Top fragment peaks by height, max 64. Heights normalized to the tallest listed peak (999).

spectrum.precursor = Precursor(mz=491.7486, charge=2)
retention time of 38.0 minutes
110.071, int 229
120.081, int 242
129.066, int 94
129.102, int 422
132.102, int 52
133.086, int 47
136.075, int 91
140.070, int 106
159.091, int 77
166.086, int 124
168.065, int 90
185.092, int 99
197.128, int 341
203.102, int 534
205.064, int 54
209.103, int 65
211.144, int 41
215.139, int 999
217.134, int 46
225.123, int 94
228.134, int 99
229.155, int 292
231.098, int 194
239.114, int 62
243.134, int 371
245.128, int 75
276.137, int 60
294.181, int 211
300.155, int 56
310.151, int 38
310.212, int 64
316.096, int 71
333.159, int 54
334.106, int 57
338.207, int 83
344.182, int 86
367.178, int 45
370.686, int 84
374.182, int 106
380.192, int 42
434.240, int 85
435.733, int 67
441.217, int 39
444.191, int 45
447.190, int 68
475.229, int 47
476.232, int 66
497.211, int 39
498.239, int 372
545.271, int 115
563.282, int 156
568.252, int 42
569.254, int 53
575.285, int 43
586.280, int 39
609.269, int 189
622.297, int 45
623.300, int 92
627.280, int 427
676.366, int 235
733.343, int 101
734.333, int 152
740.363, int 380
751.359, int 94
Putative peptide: EIIEGM[Oxidation]KF - 99%
PTMs: oxidation on M6
Molecular formula: C44H71N9O14S
Calculated mass: 981.4841 Da
Precursor error: -1.5 ppm
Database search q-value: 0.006
Protein: 60 kDa heat shock protein, mitochondrial (HSPD1, P10809)
Residues: 212-219
Organism: Homo sapiens
Measured neutral mass: 981.483 Da
Assignments:
110.071, int 229 (?)
120.081, int 242 (Imm-F)
129.066, int 94 (?)
129.102, int 422 (?)
132.102, int 52 (?)
133.086, int 47 (?)
136.075, int 91 (?)
140.070, int 106 (?)
159.091, int 77 (?)
166.086, int 124 (y1)
168.065, int 90 (?)
185.092, int 99 (?)
197.128, int 341 (?)
203.102, int 534 (?)
205.064, int 54 (internal GM[Oxidation])
209.103, int 65 (?)
211.144, int 41 (?)
215.139, int 999 (a2)
217.134, int 46 (?)
225.123, int 94 (b2-H2O)
228.134, int 99 (?)
229.155, int 292 (?)
231.098, int 194 (?)
239.114, int 62 (?)
243.134, int 371 (b2)
245.128, int 75 (?)
276.137, int 60 (internal M[Oxidation]K)
294.181, int 211 (y2)
300.155, int 56 (internal IEG)
310.151, int 38 (?)
310.212, int 64 (?)
316.096, int 71 (internal EGM[Oxidation]-H2O)
333.159, int 54 (internal GM[Oxidation]K)
334.106, int 57 (internal EGM[Oxidation])
338.207, int 83 (b3-H2O)
344.182, int 86 (?)
367.178, int 45 (?)
370.686, int 84 (y6²⁺)
374.182, int 106 (?)
380.192, int 42 (?)
434.240, int 85 (y4-CH4SO)
435.733, int 67 (?)
441.217, int 39 (y3)
444.191, int 45 (?)
447.190, int 68 (internal IEGM[Oxidation])
475.229, int 47 (?)
476.232, int 66 (?)
497.211, int 39 (?)
498.239, int 372 (y4)
545.271, int 115 (?)
563.282, int 156 (y5-CH4SO)
568.252, int 42 (?)
569.254, int 53 (?)
575.285, int 43 (?)
586.280, int 39 (?)
609.269, int 189 (y5-H2O)
622.297, int 45 (?)
623.300, int 92 (?)
627.280, int 427 (y5)
676.366, int 235 (y6-CH4SO)
733.343, int 101 (?)
734.333, int 152 (?)
740.363, int 380 (y6)
751.359, int 94 (?)

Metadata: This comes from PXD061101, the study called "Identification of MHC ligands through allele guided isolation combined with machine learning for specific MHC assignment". Material from Homo sapiens was analysed. Sample details: strain: LP-1; material: cell line MHC class I immunopeptides; extract: 50% acetonitrile C18 elution. No protease digestion was performed before the peptides were measured. Instrument = Q Exactive; fragmentation = HCD.